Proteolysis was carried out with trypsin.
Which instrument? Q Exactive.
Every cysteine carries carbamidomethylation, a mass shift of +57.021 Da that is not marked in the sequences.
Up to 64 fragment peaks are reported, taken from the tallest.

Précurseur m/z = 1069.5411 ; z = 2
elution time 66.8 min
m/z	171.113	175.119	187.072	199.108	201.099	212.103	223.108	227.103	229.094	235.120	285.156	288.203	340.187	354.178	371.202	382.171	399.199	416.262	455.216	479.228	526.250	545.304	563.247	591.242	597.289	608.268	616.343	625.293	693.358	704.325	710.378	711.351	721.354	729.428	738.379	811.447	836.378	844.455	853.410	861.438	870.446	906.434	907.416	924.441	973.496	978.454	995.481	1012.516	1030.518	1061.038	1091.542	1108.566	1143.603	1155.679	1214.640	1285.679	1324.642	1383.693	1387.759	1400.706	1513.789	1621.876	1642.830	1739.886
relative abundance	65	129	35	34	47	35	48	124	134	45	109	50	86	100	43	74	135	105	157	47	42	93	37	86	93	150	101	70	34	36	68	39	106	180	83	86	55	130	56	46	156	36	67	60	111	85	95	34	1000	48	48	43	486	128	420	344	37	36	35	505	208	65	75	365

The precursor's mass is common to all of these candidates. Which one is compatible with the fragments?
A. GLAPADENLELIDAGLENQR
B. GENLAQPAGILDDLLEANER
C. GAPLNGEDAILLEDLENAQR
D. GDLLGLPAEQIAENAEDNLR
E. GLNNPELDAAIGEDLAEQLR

Best fit: E
Count the b and y ions that match: 2 for A, 3 for B, 1 for C, 4 for D and 26 for E.

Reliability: 99%
Matched peaks: 171.113 -> b2; 175.119 -> y1; 187.072 -> internal DA; 199.108 -> internal PE-CO; 201.099 -> internal NN-CO; 212.103 -> internal NP; 227.103 -> internal PE; 229.094 -> internal NN; 285.156 -> b3; 288.203 -> y2; 340.187 -> internal PEL; 371.202 -> a4; 382.171 -> b4-NH3; 399.199 -> b4; 416.262 -> y3; 455.216 -> internal PELD; 479.228 -> b5-NH3; 526.250 -> internal PELDA; 545.304 -> y4; 597.289 -> internal PELDAA; 608.268 -> b6-NH3; 616.343 -> y5; 625.293 -> b6; 710.378 -> a7; 721.354 -> b7-NH3; 729.428 -> y6; 738.379 -> b7; 836.378 -> b8-NH3; 844.455 -> y7; 853.410 -> b8; 861.438 -> y16-H2O^2; 870.446 -> y16^2; 906.434 -> b9-H2O; 907.416 -> b9-NH3; 924.441 -> b9; 973.496 -> y8; 978.454 -> b10-NH3; 995.481 -> b10; 1012.516 -> y9-H2O; 1030.518 -> y9; 1061.038 -> precursor-NH3^2; 1091.542 -> b11-NH3; 1108.566 -> b11; 1143.603 -> y10; 1214.640 -> y11; 1285.679 -> y12; 1400.706 -> y13; 1513.789 -> y14; 1642.830 -> y15; 1739.886 -> y16